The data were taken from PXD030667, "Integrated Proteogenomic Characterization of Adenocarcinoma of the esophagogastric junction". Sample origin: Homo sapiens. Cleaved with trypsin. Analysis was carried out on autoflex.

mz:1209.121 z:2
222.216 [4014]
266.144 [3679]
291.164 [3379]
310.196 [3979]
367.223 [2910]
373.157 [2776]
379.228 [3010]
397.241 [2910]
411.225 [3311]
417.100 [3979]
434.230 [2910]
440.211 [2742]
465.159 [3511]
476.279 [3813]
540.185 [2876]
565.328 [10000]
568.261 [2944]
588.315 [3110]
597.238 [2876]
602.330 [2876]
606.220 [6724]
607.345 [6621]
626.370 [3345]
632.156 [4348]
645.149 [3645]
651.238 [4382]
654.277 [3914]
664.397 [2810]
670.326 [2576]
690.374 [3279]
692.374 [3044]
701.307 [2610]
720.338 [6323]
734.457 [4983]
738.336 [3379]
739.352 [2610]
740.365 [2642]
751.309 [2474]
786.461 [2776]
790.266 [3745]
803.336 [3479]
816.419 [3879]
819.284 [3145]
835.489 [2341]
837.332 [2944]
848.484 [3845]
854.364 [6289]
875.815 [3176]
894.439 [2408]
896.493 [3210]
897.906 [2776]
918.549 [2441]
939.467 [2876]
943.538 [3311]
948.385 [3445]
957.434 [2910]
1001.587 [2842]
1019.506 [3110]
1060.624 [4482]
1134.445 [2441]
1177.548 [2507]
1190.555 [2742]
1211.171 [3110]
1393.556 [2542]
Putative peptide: S(ph)PAQAAETPALELPLPSVPAPAPL, weak / SPAQAAET(ph)PALELPLPSVPAPAPL, very weak
Positional isomers that this scan does not fully resolve.
Fragment matches (top candidate):
222.216 [4014] "?"
266.144 [3679] "?"
291.164 [3379] "?"
310.196 [3979] "?"
367.223 [2910] "?"
373.157 [2776] "?"
379.228 [3010] "y_4-H2O+"
397.241 [2910] "y_4+"
411.225 [3311] "?"
417.100 [3979] "?"
434.230 [2910] "?"
440.211 [2742] "?"
465.159 [3511] "?"
476.279 [3813] "?"
540.185 [2876] "?"
565.328 [10000] "y_6+"
568.261 [2944] "?"
588.315 [3110] "?"
597.238 [2876] "?"
602.330 [2876] "?"
606.220 [6724] "b_6+"
607.345 [6621] "?"
626.370 [3345] "?"
632.156 [4348] "?"
645.149 [3645] "?"
651.238 [4382] "?"
654.277 [3914] "?"
664.397 [2810] "y_7+"
670.326 [2576] "?"
690.374 [3279] "?"
692.374 [3044] "?"
701.307 [2610] "?"
720.338 [6323] "?"
734.457 [4983] "?"
738.336 [3379] "b_8-H3PO4+"
739.352 [2610] "?"
740.365 [2642] "?"
751.309 [2474] "?"
786.461 [2776] "?"
790.266 [3745] "?"
803.336 [3479] "?"
816.419 [3879] "?"
819.284 [3145] "b_8-NH3+"
835.489 [2341] "?"
837.332 [2944] "?"
848.484 [3845] "y_9+"
854.364 [6289] "?"
875.815 [3176] "?"
894.439 [2408] "?"
896.493 [3210] "?"
897.906 [2776] "?"
918.549 [2441] "?"
939.467 [2876] "?"
943.538 [3311] "?"
948.385 [3445] "?"
957.434 [2910] "?"
1001.587 [2842] "?"
1019.506 [3110] "b_11-H3PO4+"
1060.624 [4482] "?"
1134.445 [2441] "?"
1177.548 [2507] "?"
1190.555 [2742] "?"
1211.171 [3110] "?"
1393.556 [2542] "?"